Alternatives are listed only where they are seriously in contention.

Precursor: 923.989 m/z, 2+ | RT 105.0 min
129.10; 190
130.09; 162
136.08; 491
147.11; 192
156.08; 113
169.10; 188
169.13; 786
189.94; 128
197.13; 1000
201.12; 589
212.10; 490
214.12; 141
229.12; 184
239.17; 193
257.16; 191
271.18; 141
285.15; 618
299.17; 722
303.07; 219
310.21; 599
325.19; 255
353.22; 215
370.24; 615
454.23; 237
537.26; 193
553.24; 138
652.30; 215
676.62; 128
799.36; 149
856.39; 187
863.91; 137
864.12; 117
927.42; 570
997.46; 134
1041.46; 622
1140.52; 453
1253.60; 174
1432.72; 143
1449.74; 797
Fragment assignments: {"y1": 147.11, "y4": 537.26, "y5": 652.30, "y6": 799.36, "y7": 856.39, "y8": 927.42, "y9": 1041.46, "y10": 1140.52, "y11": 1253.60, "y13": 1449.74, "b4": 299.17, "y1-H2O": 129.10, "y1-NH3": 130.09, "y13-NH3": 1432.72, "a4": 271.18, "GGV internal": 214.12, "VNA internal": 285.15, "PVI internal": 310.21, "GVPV internal": 353.22}
Rank 1: LAGGVPVIVNAGFDQDFK
Posterior probability: 99%
Modifications: none | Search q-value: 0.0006 | Neutral mass: 1845.963 Da | Residues whose order the peaks leave open: L1-G4, P6-V7, Q15-F17

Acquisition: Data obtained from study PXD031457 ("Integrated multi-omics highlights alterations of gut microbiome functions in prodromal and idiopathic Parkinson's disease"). Conditions of this sample: organism: human gut metagenome; material: feces. Protein cleavage by trypsin. The measurements were made on Q Exactive HF.